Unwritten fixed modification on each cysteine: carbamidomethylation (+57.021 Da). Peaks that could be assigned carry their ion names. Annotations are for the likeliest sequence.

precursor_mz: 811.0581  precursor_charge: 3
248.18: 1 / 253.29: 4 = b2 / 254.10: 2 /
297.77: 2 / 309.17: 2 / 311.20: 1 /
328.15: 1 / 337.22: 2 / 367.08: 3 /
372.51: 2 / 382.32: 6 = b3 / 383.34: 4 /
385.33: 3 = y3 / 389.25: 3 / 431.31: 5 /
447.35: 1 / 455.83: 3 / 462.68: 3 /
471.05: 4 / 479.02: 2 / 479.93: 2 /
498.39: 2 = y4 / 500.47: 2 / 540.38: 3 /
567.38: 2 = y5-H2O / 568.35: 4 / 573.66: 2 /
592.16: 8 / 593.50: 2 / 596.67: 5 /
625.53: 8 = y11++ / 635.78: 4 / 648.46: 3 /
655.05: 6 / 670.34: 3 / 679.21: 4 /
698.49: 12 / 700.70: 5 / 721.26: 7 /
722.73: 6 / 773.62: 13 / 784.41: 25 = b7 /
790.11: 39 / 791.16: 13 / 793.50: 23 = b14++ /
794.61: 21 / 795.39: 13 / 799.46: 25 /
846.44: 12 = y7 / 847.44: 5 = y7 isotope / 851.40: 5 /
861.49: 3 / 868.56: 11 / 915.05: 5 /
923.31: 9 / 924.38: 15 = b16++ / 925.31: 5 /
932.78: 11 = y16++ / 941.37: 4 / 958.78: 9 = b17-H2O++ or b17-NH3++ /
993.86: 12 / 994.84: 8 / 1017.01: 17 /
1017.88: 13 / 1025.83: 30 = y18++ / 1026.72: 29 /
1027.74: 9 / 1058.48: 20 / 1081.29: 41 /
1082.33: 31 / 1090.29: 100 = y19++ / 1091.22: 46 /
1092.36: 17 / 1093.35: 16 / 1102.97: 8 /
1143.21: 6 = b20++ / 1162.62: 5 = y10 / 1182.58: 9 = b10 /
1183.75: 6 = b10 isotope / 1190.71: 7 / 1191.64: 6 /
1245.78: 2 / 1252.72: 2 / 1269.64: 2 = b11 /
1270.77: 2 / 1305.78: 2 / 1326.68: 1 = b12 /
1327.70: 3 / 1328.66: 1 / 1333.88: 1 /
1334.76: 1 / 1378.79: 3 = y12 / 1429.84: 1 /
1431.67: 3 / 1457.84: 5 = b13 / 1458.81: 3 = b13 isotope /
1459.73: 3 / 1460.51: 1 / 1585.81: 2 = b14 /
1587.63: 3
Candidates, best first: {"[Delta:H(2)C(2)]-LLEGEESRLESGMQNM[Oxidation]SIHTK": "65%", "[Delta:H(2)C(2)]-LLEGEESRLESGM[Oxidation]QNMSIHTK": "20%"}
Localization is not certain.
Protein: Keratin, type II cytoskeletal 8 (KRT8, P05787)

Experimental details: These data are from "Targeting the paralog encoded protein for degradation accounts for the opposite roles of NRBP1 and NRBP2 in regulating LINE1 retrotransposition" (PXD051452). Derived from Homo sapiens. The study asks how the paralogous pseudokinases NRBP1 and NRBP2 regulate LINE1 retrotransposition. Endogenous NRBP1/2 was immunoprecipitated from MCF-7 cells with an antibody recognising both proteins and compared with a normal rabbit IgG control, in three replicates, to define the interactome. Recorded for this sample: strain: MCF-7; material: cells; extract: immunoprecipitate, in-gel trypsin digest. The proteins underwent trypsin digestion. Fragment masses are of low resolution, good to about 0.5 m/z.